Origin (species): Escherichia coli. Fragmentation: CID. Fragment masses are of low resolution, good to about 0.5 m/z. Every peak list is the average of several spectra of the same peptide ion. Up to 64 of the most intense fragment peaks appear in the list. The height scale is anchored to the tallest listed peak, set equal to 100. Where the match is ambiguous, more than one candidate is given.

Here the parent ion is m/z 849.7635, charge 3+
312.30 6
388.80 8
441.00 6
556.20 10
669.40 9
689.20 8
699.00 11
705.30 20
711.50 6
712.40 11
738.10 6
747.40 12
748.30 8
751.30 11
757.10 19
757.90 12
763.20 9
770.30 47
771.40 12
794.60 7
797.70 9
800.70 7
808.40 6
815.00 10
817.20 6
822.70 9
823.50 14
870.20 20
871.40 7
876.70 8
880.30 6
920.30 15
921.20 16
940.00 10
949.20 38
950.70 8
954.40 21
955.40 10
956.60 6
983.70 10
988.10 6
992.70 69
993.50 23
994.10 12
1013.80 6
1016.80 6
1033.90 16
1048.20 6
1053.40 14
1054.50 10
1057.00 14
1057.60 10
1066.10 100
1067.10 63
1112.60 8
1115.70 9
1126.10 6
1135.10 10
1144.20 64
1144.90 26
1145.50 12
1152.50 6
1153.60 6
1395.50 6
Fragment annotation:
ion	m/z
y2	312.30
y3	441.00
y4	556.20
y5	669.40
y6	770.30
y8	954.40
y9	1053.40
y10	1152.50
y13 2+	712.40
y16 2+	870.20
y17 2+	920.30
y18 2+	949.20
y19 2+	992.70
y20 2+	1066.10
y21 2+	1115.70
y22 2+	1144.20
y22 3+	763.20
y23 3+	800.70
b14	1395.50
b16 2+	797.70
y20-H2O 2+	1057.00
y22-H2O 2+	1135.10
b14-H2O 2+	689.20
b18-H2O 2+	880.30
b19 2+ or y18-H2O 2+	940.00
y6 iso1	771.40
y8 iso1	955.40
y9 iso1	1054.50
Peptide call: FIGVM(+15.99)SGTSLDGVDVVLATIDEHR (confidence 99%)
Formula: C110H179N29O38S | Monoisotopic mass: 2546.2687 Da | Protein: Anhydro-N-acetylmuramic acid kinase (anmK, P77570) | Protein positions: 6-29 | Order taken from the database: S9-D11, G12-D14, L17-A18, H23-R24